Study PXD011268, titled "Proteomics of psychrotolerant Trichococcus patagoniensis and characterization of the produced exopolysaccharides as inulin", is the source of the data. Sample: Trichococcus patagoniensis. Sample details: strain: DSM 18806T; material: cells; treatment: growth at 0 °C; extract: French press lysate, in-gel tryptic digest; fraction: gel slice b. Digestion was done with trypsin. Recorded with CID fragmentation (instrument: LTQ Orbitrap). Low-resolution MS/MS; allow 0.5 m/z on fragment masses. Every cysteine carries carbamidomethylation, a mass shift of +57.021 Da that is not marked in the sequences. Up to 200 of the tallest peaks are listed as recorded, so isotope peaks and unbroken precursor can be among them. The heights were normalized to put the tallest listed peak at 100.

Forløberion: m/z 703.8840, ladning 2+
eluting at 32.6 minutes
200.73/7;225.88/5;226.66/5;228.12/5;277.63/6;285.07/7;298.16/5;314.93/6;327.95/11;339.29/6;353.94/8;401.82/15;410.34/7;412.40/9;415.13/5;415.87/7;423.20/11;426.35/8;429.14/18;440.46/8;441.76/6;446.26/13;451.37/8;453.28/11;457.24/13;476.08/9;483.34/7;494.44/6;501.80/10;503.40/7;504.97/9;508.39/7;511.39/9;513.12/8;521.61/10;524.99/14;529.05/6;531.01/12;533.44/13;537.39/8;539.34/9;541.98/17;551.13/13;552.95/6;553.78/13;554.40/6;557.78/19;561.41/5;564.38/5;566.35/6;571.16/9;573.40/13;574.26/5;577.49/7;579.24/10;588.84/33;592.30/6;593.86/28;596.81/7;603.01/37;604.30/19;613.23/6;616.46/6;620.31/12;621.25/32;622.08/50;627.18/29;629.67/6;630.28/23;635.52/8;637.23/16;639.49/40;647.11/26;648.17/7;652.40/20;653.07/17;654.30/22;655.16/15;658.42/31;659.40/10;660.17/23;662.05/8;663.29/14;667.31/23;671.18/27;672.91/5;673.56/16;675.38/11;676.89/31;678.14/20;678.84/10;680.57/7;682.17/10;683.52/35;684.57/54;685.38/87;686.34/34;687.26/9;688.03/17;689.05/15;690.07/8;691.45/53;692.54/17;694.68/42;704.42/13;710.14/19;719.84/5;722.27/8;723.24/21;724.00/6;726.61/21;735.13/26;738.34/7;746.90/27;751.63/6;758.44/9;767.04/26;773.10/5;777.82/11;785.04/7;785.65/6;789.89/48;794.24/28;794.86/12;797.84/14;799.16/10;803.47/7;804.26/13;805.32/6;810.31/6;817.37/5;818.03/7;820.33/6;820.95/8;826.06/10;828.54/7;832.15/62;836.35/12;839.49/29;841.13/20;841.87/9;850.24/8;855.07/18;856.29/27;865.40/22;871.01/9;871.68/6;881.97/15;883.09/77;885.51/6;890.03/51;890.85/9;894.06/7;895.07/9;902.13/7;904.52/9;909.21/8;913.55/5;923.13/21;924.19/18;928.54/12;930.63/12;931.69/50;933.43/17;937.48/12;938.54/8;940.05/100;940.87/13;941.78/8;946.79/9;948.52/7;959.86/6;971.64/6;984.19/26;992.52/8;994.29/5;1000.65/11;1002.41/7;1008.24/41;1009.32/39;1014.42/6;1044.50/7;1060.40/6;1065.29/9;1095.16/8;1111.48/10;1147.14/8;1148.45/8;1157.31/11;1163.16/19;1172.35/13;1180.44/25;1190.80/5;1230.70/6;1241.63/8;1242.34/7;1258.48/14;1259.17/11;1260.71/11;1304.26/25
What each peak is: y3+ +YLK 423.20; y4+ +Q 551.13; y5+ +A 622.08; y6+ +T 723.24; y7+ +A 794.24; y8+ +A 865.40; y9+ +E 994.29; y10+ +A 1065.29; y11+ +D 1180.44; b5+ 541.98; b6+ +A 613.23; b9+ +ATA 856.29; parent-H2O++ 694.68
First choice: ILDAEAATAQYLK
How sure: fairly high, 90%
Modified residues: none | Calculated monoisotopic mass: 1405.7453 Da | Mass error: +5.8 ppm | Explained intensity: 9% | Bond coverage: 9 of 12 | Source protein: Phosphohistidine phosphatase SixA (C8U37_11024, A0A2T5IJW8) | Residues: 316-328 | Protein's organism: Trichococcus patagoniensis | Neutral mass: 1405.753 Da | Order not fixed by the main ion series: Y11-K13